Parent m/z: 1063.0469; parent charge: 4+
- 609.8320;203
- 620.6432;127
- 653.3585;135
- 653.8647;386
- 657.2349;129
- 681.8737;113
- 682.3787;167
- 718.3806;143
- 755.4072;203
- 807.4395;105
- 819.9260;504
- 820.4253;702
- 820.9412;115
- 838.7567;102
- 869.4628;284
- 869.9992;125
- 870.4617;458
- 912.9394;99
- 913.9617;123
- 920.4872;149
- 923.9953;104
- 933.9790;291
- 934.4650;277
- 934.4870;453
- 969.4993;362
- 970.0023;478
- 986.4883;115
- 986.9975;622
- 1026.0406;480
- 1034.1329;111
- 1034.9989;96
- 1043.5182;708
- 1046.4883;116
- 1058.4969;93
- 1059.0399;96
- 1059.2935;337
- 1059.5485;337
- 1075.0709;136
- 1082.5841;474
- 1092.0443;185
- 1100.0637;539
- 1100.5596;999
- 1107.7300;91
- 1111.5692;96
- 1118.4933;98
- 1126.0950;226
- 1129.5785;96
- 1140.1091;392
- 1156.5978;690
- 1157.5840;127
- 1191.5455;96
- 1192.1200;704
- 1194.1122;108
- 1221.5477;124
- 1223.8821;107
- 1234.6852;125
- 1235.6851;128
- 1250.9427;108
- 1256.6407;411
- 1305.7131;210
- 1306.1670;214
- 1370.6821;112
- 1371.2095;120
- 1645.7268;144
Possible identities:
1) LNLIHSEISNLAGFEVEAIINPTNADIDLKDDLGNTLEK	0.90
PTMs: none | Molecular formula: C186H302N48O65 | Precursor error: -5.1 ppm | Explained intensity: 60% | Cleavages seen: 12 of 38 | From protein: Isoform 2 of Core histone macro-H2A.1 (Macroh2a1, Q9QZQ8-1) | Protein positions: 197-235 | Measured neutral mass: 4248.158 Da | Order not shown by the fragments: L1-E7, I8-L11, P22-K39
Assigned peaks:
- y18(2+), 986.4883
- y19(2+), 1043.5182
- y20(2+), 1100.0637
- y21(2+), 1156.5978
- y22(2+), 1192.1200
- y23(2+), 1256.6407
- y24(2+), 1306.1670
- y25(2+), 1370.6821
- b7, 807.4395
- b11, 1234.6852
- b12, 1305.7131
- b12(2+), 653.3585
- b13(2+), 681.8737
- b14(2+), 755.4072
- b15(2+), 819.9260
- b16(2+), 869.4628
- b17(2+), 933.9790
- b18(2+), 969.4993
- b19(2+), 1026.0406
- b20(2+), 1082.5841
- y19-NH3(2+), 1034.9989
- b13(2+) 13C, 682.3787
- b15(2+) 13C, 820.4253
- b17(2+) 13C, 934.4870
- b18(2+) 13C, 970.0023
- y20(2+) 13C, 1100.5596
- b11 13C, 1235.6851

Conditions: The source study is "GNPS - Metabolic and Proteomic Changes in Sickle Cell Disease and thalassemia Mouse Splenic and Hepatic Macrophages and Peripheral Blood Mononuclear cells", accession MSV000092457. The sample was sourced from Mus musculus. The sample: material: spleen macrophages; health: beta-thalassemia; genotype: Hbbth3/+ (heterozygous beta1/beta2 globin deletion). Digestion protease: trypsin. The mass spectrometer was timsTOF Pro 2.